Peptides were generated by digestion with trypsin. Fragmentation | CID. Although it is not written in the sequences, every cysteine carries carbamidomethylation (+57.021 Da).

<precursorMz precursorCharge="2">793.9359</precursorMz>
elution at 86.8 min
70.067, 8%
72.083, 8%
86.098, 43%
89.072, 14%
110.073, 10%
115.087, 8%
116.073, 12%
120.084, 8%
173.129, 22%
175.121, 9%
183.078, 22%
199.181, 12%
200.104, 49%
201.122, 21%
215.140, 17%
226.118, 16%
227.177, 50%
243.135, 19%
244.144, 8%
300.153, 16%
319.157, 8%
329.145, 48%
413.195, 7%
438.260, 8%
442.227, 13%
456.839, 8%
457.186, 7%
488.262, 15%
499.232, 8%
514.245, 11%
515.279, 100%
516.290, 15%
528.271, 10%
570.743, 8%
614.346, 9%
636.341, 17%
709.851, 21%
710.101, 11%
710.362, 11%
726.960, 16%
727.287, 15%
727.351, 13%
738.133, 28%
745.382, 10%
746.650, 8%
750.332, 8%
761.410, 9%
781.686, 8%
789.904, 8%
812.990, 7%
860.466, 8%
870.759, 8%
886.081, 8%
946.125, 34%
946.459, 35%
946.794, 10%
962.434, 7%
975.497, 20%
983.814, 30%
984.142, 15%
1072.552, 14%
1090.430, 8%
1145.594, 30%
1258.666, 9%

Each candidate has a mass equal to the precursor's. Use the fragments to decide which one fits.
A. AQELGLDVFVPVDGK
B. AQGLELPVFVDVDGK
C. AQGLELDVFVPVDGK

A: AQELGLDVFVPVDGK.

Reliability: strong, 90%
Ions assigned: 70.07 = imm. P | 72.08 = imm. V | 86.10 = imm. L/I | 183.08 = b2-NH3 | 200.10 = b2 | 300.15 = ELG internal | 319.16 = y3 | 329.15 = b3 | 442.23 = b4 | 488.26 = y9^2 | 515.28 = y5 | 614.35 = y6 | 727.35 = b7 | 761.41 = y7 | 860.47 = y8 | 975.50 = y9 | 1072.55 = b10 | 1145.59 = y11